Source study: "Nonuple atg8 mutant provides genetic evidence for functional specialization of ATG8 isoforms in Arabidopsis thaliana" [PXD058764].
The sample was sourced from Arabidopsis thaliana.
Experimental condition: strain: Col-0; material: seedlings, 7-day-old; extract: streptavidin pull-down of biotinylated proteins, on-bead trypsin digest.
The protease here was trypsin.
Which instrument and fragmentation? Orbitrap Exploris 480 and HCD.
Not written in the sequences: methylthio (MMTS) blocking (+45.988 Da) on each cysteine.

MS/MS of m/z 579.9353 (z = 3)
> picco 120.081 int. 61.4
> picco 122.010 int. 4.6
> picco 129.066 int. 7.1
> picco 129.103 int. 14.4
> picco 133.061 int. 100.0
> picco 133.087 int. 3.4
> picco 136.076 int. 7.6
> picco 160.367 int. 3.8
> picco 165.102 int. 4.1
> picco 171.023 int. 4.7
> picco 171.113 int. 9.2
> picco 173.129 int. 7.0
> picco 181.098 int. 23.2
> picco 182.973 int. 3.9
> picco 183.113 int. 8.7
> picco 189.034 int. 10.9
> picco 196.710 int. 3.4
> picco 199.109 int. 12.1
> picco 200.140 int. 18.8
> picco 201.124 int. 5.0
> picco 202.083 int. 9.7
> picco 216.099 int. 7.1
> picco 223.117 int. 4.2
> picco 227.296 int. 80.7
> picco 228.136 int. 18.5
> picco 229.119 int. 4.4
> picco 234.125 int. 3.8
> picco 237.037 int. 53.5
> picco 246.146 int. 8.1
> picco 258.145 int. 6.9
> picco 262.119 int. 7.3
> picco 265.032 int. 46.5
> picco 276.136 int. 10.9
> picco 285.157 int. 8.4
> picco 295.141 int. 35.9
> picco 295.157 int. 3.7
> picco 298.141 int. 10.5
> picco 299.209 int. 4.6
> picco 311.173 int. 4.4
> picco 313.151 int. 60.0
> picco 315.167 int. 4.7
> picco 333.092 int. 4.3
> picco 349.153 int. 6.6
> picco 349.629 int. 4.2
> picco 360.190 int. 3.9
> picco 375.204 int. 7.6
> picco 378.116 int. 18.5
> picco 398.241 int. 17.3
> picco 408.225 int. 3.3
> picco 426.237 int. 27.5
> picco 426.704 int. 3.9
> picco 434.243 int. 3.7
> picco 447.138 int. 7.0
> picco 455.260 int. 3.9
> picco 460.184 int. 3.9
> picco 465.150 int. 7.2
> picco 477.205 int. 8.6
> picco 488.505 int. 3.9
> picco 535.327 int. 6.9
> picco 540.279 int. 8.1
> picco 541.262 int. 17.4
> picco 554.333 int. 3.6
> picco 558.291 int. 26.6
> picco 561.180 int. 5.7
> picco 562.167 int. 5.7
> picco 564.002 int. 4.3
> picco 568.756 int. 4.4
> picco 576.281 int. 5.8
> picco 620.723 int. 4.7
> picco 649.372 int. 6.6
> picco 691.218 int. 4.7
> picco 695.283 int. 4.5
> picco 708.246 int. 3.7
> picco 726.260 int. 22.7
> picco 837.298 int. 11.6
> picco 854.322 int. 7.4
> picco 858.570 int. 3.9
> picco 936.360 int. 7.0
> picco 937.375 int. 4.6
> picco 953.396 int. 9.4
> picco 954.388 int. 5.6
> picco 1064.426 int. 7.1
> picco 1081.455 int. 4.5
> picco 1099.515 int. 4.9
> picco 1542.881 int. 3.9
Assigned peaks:
y1+ 133.061
y2+ 246.146
y3+ 360.190
y5+ 558.291
b2+ 265.032
b3+ 378.116
b4+ 465.150
b6+ 726.260
b7+ 854.322
b8+ 953.396
b10+ 1081.455
y2-H2O+ 228.136
y2-NH3+ 229.119
y5-H2O+ 540.279
y5-NH3+ 541.262
b4-H2O+ 447.138
b5-H2O+ 561.180
b5-NH3+ 562.167
b6-H2O+ 708.246
b7-NH3+ 837.298
b8-NH3+ 936.360
b10-NH3+ 1064.426
a2+ 237.037
int. AG 129.066
int. VA 171.113
int. LS-CO 173.129
int. PT-H2O 181.098
int. LS-H2O 183.113
int. PT 199.109
int. LS 201.124
int. SN 202.083
int. TN 216.099
int. NF-CO 234.125
int. NF 262.119
int. FQ 276.136
int. PTN-H2O 295.141
int. PTN 313.151
int. LSN 315.167
int. SNF 349.153
int. FQV 375.204
int. PTNI 426.237
F immonium 120.081
Suggested sequence: DCLSNFQVAGVPTNIN
How sure: 0.99
Mods: only the fixed ones
Molecular formula: C73H116N20O25S2
Calculated mass: 1736.7862 Da
Precursor mass error: -1.2 ppm
Intensity explained: 69%
Backbone bonds with an ion: 11 of 15
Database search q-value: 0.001
Peptide ends: one end was not made by the enzyme
Residues whose order the peaks leave open: D1-C2, N5-F6, A9-G10, P12-T13